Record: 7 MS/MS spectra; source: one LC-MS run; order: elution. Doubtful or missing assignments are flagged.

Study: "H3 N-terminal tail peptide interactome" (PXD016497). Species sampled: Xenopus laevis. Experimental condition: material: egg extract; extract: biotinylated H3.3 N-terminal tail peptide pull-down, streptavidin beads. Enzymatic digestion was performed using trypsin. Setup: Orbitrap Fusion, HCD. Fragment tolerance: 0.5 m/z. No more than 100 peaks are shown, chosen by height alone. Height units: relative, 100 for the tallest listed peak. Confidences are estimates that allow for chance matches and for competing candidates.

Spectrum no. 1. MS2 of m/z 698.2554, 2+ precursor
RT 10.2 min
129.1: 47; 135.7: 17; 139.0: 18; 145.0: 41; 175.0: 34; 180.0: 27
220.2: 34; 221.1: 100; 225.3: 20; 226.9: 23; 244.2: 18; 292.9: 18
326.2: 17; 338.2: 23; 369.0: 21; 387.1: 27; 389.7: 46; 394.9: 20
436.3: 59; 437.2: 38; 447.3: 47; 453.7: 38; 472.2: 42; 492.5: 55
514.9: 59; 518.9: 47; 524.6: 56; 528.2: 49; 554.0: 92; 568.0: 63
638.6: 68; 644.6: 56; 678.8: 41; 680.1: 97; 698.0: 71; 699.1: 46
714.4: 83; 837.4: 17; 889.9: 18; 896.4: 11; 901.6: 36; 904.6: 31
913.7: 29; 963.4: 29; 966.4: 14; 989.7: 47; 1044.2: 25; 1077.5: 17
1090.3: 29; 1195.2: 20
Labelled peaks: no assignments
Likeliest peptide: unknown

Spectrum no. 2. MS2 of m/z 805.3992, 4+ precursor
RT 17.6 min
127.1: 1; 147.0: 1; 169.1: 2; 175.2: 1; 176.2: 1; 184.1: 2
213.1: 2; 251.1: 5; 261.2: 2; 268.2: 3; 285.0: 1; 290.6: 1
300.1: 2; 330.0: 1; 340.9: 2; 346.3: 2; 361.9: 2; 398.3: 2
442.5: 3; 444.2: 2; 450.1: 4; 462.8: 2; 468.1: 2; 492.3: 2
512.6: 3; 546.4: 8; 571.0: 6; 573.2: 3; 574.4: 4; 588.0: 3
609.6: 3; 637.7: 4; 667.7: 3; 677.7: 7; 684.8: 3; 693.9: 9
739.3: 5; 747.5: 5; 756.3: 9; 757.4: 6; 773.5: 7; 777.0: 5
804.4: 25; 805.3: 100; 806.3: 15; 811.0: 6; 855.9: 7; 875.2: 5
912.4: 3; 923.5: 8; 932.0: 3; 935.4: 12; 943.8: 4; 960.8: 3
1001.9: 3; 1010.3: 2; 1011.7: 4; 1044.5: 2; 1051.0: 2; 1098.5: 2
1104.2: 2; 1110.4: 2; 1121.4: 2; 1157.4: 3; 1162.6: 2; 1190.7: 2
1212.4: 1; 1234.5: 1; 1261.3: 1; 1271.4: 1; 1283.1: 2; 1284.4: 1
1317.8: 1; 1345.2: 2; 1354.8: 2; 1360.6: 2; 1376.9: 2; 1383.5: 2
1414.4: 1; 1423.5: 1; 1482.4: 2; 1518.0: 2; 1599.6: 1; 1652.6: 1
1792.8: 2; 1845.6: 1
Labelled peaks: no assignments
Likeliest peptide: unassigned

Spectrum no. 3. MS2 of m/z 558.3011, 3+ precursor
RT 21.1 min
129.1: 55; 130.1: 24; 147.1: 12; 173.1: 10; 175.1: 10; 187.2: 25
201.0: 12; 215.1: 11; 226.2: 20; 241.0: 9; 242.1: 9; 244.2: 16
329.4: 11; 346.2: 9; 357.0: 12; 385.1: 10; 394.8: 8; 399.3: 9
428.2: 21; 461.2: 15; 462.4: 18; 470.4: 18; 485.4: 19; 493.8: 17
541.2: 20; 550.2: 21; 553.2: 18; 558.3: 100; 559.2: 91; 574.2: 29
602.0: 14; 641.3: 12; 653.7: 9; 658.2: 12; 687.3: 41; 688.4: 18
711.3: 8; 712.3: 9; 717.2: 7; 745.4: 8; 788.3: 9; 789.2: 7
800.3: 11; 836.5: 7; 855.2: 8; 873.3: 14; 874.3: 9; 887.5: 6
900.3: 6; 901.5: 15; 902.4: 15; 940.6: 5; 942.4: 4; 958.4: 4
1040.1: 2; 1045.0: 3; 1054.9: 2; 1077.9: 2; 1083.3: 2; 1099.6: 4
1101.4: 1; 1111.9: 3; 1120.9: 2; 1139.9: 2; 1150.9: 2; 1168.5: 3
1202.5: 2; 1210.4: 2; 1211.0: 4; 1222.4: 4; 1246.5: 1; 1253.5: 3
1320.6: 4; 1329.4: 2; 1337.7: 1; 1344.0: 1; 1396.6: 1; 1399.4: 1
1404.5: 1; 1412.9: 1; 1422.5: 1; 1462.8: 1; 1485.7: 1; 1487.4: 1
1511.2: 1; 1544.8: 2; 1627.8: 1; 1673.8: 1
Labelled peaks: 147.1 y1 +K, 346.2 y3 +QA, 461.2 y4 +D, 574.2 y5 +L, 687.3 y6 +L, 800.3 y7 +I, 887.5 y8 +S, 658.2 b5, 873.3 b7 +QS, 493.8 b8++ +I, 1099.6 b9 +L, 550.2 b9++, 201.0 y2-NH3, 641.3 b5-NH3, 428.2 b7-H2O++, 541.2 b9-H2O++, 129.1 a1 or y1-H2O, 688.4 y6 iso1, 874.3 b7 iso1
Likeliest peptide: RKEEDQSILLDQAK (prob. 45%); or RKEEDQSLLLDQAK (prob. 45%)

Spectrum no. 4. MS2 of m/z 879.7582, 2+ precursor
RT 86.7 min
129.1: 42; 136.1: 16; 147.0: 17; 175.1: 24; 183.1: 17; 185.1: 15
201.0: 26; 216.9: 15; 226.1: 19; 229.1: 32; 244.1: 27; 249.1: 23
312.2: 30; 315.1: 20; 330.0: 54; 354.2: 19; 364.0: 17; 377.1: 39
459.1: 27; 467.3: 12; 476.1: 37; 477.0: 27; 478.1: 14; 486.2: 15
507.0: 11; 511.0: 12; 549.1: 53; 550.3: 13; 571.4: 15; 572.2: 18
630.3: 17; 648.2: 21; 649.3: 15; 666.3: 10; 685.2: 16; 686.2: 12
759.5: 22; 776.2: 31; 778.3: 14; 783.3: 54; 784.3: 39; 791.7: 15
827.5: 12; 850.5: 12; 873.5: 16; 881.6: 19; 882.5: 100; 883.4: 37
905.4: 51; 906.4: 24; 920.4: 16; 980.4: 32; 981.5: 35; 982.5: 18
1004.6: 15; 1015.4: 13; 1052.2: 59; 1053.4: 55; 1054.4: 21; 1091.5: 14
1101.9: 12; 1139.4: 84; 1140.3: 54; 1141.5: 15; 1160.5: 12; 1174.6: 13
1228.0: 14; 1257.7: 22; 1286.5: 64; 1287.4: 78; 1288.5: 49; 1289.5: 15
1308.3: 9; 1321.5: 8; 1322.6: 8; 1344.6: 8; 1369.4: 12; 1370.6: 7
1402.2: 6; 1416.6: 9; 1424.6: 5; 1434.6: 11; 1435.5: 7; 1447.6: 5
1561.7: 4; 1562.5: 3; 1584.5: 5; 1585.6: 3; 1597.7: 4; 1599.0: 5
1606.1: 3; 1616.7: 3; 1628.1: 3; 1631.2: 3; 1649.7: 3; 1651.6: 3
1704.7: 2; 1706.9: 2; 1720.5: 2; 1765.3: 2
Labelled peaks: no assignments
Likeliest peptide: no peptide assigned

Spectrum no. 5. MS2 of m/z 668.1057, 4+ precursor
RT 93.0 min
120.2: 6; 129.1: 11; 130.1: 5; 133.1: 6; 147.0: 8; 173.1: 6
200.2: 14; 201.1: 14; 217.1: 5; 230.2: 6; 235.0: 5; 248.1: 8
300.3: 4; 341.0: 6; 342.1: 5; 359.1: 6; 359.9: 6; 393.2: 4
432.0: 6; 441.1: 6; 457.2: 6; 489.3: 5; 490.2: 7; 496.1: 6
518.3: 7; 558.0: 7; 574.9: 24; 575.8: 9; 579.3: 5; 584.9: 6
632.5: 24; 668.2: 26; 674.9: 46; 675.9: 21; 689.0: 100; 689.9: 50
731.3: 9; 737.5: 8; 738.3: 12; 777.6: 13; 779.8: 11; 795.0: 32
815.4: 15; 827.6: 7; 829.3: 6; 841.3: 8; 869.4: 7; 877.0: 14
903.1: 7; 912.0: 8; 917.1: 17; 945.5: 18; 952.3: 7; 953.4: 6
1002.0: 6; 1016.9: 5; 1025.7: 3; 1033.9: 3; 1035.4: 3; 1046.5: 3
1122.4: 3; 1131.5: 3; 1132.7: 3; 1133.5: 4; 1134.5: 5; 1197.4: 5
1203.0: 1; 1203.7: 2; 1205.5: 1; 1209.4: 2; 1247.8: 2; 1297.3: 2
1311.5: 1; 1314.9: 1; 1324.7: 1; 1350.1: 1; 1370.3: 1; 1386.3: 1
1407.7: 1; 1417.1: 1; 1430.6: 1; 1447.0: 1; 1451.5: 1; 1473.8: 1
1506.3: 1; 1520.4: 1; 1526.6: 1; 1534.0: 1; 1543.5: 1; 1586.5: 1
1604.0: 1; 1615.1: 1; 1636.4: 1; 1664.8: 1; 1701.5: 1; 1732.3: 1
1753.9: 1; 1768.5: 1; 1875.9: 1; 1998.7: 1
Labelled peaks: no assignments
Likeliest peptide: unassigned

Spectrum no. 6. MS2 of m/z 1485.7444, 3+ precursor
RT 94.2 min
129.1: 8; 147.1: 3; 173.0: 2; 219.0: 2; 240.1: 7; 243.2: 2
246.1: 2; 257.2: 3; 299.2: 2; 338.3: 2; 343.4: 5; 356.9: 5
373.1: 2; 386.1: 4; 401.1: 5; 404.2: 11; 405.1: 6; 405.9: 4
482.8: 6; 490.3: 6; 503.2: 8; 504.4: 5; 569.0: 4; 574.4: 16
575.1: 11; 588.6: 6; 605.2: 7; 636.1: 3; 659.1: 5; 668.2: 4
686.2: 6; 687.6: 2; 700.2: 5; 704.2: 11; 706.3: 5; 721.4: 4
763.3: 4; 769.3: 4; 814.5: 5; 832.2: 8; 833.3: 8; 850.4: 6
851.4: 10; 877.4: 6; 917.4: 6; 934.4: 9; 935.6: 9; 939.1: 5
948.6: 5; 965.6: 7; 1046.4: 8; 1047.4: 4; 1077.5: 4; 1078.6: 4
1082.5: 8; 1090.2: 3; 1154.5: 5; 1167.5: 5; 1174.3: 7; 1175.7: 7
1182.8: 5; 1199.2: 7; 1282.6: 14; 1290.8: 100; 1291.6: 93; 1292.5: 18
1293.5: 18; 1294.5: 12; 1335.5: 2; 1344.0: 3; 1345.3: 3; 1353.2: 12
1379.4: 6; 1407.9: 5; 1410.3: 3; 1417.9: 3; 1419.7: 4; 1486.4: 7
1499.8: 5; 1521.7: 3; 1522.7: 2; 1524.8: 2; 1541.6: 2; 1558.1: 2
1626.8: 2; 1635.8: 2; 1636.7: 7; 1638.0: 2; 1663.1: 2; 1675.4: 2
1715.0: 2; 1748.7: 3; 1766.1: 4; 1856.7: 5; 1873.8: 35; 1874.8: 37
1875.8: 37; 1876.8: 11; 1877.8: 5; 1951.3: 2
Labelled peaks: no assignments
Likeliest peptide: no confident match

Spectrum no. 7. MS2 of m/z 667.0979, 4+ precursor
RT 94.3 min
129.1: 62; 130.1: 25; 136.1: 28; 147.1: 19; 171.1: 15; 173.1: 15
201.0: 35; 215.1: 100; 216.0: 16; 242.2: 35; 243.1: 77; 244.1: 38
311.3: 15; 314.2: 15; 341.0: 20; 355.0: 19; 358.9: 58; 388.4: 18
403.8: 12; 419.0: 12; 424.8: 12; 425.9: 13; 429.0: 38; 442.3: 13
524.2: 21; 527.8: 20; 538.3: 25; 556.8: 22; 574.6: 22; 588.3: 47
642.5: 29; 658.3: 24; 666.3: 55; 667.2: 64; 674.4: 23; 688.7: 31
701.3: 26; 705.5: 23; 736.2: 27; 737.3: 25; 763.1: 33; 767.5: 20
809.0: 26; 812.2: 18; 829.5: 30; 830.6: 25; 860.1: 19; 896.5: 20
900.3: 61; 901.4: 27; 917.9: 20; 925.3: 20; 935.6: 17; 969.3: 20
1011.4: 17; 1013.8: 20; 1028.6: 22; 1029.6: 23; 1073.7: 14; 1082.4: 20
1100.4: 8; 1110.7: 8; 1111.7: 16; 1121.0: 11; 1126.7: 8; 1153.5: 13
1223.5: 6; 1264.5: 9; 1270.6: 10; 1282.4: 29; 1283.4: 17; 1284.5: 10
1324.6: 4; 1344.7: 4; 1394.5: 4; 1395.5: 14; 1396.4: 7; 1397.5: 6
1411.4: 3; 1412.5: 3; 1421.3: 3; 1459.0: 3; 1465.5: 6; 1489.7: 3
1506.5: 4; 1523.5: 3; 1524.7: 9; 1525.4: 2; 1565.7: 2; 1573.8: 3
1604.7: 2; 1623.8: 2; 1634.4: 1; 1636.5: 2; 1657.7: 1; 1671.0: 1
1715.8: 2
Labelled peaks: no assignments
Likeliest peptide: unknown